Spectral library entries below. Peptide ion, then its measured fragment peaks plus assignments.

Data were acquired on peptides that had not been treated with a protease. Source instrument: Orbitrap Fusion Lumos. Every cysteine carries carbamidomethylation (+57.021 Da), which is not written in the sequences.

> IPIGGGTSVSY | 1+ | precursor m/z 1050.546
126.054 71
159.112 75
182.081 70 y1
183.149 999 a2
187.107 136
211.144 960 b2
228.097 68
255.108 143
268.165 422 internal PIG
269.111 230 y2
270.144 76
273.118 214 internal GGGT
285.118 74
297.190 68
306.216 97
307.103 115
323.133 88
324.129 123
324.227 191 b3
325.186 380 internal PIGG
327.165 175
339.166 69
341.180 116
342.139 336
354.212 270
360.150 134
366.175 69
368.191 93
374.203 72
378.175 94
381.247 249 b4
382.207 342 internal PIGGG
384.186 143
386.202 66
395.203 71
396.186 234
399.233 97
402.198 81
406.171 137
410.202 100
410.274 128 a5
411.161 67
413.212 163
414.197 75
423.197 297
424.181 172
431.223 197
438.270 135 b5
439.229 79
441.207 480
455.221 89
455.260 184
459.219 177
465.244 640
467.296 147 a6
483.217 87
483.253 537 internal PIGGGT
495.292 206 b6
508.249 68
510.227 93
524.281 68
526.260 72
528.240 170
534.265 246
535.249 69
546.251 144
552.275 784
554.291 110
568.344 179 a7
570.286 433
578.327 258 b7-H2O
596.339 167 b7
623.351 214
633.333 191
637.363 92
641.360 398
647.350 232
651.344 678
655.377 165 a8
665.360 675 b8-H2O
669.355 254
683.371 303 b8
709.311 97 y8-H2O
718.423 86
720.367 117
727.325 174 y8
736.434 170
738.377 201
746.415 94
754.443 333 a9
756.386 218
764.426 241 b9-H2O
782.437 166 b9
833.447 90
851.460 140 b10-H2O
887.481 81
901.440 67
919.450 151 y10-H2O
937.459 586 y10
1032.527 129 prec-H2O
Assignment confidence: high, 99%

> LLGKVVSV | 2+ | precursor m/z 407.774
118.086 77 y1
120.080 45
122.081 18
129.102 144
136.075 30
159.112 42
166.086 46
171.112 11 internal LG
171.149 27 internal VV-CO
182.081 35
183.149 33
186.123 222 internal GK
187.107 36 y2-H2O
196.144 12
197.128 17
199.144 38 internal VV
199.180 999 a2
205.118 151 y2
214.155 23
227.175 192 b2
240.170 26
249.159 12
256.165 16
257.196 22
267.181 132
268.165 31
285.191 206 internal GKV
286.175 25 y3-H2O
295.164 41
299.207 87 internal LGK
304.185 18 y3
309.095 16
327.238 27 internal KVV
337.090 21
337.185 19
354.211 14
355.101 10
355.233 51
356.264 128
367.233 18
370.280 28
372.223 38
380.264 54
384.259 251 internal GKVV
398.275 227 internal LGKV
403.253 18 y4
412.254 13
412.290 16 b4
414.270 11 internal KVVS
426.271 13
436.255 13
443.298 26
447.270 10
453.281 37
469.349 49
471.291 103
483.364 11 a5
485.307 15
489.300 17
493.348 32 b5-H2O
497.343 190
511.358 61 b5
531.348 21 y5
566.359 12
570.358 26 y6-H2O
571.297 39
582.433 18 a6
584.375 91
588.370 420 y6
598.392 13
610.425 42 b6
683.445 18 y7-H2O
697.459 36 b7
701.454 178 y7
993.507 22
Assignment confidence: high, 99%

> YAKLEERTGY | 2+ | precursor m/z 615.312
110.071 14
120.081 13
129.102 265
136.075 81 imm(Y)
200.139 50 internal AK
207.112 79 a2
235.107 40 b2
363.201 35 b3
458.274 18 b4-H2O
476.285 82 b4
496.250 35 y4
605.326 19 b5
625.292 115 y5
736.322 13 y6-H2O
754.334 362 y6
825.653 11
867.418 632 y7
978.485 82 y8-NH3
995.513 759 y8
1048.537 16 b9
1066.551 318 y9
1076.533 16
1194.575 21
1211.601 51
1212.579 12
1229.611 999 prec
Assignment confidence: high, 99%

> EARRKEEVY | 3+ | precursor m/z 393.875
102.055 16 a1
119.049 20
123.044 21
129.102 16
136.075 247 imm(Y)
147.044 19
165.054 158
182.081 154 y1
282.665 10
376.710 27 b6-H2O 2+
441.002 16
449.744 14
476.768 45
556.309 12
625.386 25
630.980 13
641.380 49 b5
735.387 32
742.427 95 a6
753.396 39 b6-NH3
770.425 175 b6
786.442 68
789.435 19
796.473 17
817.436 14
824.467 23
835.449 13
836.433 25
841.496 96
853.460 86
854.448 39
864.429 34
871.470 596 a7
881.438 89
899.467 751 b7
917.488 28
925.513 21
934.506 23
935.501 38
952.528 135
953.516 140
970.539 999 a8
980.524 15 b8-H2O
989.509 20
998.534 112 b8
1017.514 60
1045.589 22
1088.581 32
1133.596 38
Assignment confidence: high, 99%